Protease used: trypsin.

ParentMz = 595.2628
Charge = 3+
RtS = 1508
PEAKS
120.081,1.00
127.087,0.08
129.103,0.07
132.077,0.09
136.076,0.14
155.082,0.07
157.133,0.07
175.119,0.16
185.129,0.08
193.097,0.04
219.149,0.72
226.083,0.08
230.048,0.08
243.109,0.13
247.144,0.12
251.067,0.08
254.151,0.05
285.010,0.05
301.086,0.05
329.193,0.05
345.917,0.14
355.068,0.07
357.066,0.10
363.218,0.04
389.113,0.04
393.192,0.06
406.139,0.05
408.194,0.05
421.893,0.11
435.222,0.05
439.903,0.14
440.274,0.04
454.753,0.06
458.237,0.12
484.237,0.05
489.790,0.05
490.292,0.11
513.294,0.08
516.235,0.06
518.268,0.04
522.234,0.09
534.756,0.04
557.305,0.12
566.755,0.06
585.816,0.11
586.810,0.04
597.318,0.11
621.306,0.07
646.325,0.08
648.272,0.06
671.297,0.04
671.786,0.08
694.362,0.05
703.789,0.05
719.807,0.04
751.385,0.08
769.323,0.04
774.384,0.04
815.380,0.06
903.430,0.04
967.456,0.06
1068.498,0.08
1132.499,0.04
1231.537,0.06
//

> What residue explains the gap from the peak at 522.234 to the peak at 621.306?
The residue matching the gap of 99.072 is valine (V), residue mass 99.068.

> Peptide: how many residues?
It contains 15 residues.

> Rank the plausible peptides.
FVNQM[Dioxidation]TSEGHVEAM[Oxidation]R [high]

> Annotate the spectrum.
immonium F at 120.081 | a2 at 219.149 | y1 at 175.119 | internal NQ at 243.109 | b2 at 247.144 | y4-CH4SO at 458.237 | y5-CH4SO at 557.305 | y4 at 522.234 | y7-CH4SO at 751.385 | y5 at 621.306 | y9++ at 516.235 | y3 at 393.192 | y10++ at 566.755 | y11-CH4SO at 1231.537 | y9-CH4SO at 967.456 | y11++ at 648.272 | y7 at 815.380 | y3-CH4SO at 329.193 | internal NQM[Dioxidation] at 406.139 | y12-NH3++ at 703.789 | y6-CH4SO at 694.362 | y9-CH4SO++ at 484.237 | y7++ at 408.194 | y10-CH4SO++ at 534.756 | y10 at 1132.499 | y13++ at 769.323

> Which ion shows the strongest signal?
That peak, m/z 120.081, is immonium F: the immonium ion of phenylalanine.

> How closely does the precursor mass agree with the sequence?
Referenced to the computed m/z of 595.2628, the error is 0.0 ppm.

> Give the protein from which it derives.
Xaa-Pro dipeptidase (PTSG_03173, F2U4F7, Salpingoeca rosetta), residues 154 to 168.

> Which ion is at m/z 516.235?
At m/z 516.235: y9++, corresponding to the last 9 residues (SEGHVEAMR), charge 2+.